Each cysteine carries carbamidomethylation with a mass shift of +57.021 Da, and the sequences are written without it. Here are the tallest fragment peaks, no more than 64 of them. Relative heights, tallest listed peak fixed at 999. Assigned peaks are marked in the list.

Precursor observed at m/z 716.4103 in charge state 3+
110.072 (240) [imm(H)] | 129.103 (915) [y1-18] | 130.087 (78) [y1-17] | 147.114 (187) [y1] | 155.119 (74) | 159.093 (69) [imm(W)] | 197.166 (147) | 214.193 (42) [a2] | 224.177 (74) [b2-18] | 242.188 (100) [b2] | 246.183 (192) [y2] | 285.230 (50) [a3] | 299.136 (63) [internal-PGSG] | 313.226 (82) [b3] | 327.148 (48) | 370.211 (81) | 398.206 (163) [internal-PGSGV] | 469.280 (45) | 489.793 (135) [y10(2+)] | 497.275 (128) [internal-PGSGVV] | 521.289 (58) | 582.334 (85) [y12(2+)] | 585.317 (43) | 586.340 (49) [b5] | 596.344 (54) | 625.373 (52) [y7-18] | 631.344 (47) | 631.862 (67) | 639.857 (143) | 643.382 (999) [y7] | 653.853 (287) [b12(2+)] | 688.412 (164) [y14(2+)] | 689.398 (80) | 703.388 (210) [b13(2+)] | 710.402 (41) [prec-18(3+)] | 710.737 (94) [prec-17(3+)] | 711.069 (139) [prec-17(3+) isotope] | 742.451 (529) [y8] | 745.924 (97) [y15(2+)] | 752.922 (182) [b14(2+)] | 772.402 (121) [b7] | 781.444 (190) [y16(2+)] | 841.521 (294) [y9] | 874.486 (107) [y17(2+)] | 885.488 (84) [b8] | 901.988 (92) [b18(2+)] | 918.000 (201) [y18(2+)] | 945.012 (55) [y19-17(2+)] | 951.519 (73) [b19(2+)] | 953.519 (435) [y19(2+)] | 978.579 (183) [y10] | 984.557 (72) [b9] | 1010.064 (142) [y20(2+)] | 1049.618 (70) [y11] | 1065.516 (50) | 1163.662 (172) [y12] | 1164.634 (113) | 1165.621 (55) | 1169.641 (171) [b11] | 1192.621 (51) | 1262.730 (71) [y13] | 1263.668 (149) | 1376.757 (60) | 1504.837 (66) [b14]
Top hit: KIASWADLVNAHVVPGSGVVK (confident)
Calculated monoisotopic mass: 2146.1899 Da
Share of listed intensity explained: 85%
Bonds covered: 17 of 20
Protein: Uridine 5'-monophosphate synthase (UMPS, P11172)
Order not fixed by the main ion series: P15-G18

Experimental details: In terms of species, the sample is from Homo sapiens. Tandem mass spectra were obtained by HCD.